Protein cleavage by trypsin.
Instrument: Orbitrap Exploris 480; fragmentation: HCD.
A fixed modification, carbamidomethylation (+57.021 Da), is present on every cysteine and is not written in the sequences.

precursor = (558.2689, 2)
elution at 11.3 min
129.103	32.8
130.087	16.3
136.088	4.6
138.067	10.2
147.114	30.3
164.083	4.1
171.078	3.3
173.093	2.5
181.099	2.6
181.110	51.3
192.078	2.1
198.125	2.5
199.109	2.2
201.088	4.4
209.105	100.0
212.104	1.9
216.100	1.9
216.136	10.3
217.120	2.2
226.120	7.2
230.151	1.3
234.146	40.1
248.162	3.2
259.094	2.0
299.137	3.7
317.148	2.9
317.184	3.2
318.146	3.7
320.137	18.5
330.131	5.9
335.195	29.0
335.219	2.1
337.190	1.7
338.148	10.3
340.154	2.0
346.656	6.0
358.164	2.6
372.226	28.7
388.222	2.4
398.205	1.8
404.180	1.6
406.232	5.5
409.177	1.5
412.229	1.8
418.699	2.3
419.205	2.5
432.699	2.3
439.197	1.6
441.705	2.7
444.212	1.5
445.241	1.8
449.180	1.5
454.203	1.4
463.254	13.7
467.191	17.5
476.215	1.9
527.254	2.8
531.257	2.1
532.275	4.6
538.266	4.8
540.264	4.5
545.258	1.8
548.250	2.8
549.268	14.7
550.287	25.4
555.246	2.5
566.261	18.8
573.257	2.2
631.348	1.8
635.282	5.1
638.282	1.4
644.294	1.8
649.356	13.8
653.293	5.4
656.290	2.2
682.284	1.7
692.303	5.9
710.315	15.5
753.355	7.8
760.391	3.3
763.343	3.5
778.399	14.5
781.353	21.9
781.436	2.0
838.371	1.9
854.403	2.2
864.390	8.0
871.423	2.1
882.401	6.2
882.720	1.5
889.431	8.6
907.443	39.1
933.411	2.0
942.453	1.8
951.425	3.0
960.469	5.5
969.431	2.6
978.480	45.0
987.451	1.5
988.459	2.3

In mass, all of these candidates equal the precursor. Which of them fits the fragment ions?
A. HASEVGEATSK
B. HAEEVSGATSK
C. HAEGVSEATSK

Best fit: B
Matched b and y ion counts: 12 for A, 20 for B and 14 for C.

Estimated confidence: 0.99
Fragment ions:
* 147.114 = y1
* 234.146 = y2
* 335.195 = y3
* 406.232 = y4
* 463.254 = y5
* 550.287 = y6
* 649.356 = y7
* 778.399 = y8
* 907.443 = y9
* 978.480 = y10
* 209.105 = b2
* 338.148 = b3
* 467.191 = b4
* 566.261 = b5
* 653.293 = b6
* 710.315 = b7
* 781.353 = b8
* 882.401 = b9
* 441.705 = b9++
* 969.431 = b10
* 129.103 = y1-H2O
* 130.087 = y1-NH3
* 216.136 = y2-H2O
* 217.120 = y2-NH3
* 317.184 = y3-H2O
* 388.222 = y4-H2O
* 445.241 = y5-H2O
* 532.275 = y6-H2O
* 631.348 = y7-H2O
* 760.391 = y8-H2O
* 889.431 = y9-H2O
* 960.469 = y10-H2O
* 320.137 = b3-H2O
* 449.180 = b4-H2O
* 548.250 = b5-H2O
* 635.282 = b6-H2O
* 318.146 = b6-H2O++
* 692.303 = b7-H2O
* 346.656 = b7-H2O++
* 763.343 = b8-H2O
* 864.390 = b9-H2O
* 432.699 = b9-H2O++
* 951.425 = b10-H2O
* 476.215 = b10-H2O++
* 181.110 = a2
* 439.197 = a4
* 538.266 = a5
* 753.355 = a8
* 854.403 = a9
* 549.268 = prec-H2O++
* 173.093 = internal AT
* 201.088 = internal AE
* 216.100 = internal SGA
* 259.094 = internal EE
* 317.148 = internal SGAT
* 330.131 = internal AEE
* 340.154 = internal EEV-H2O
* 358.164 = internal EEV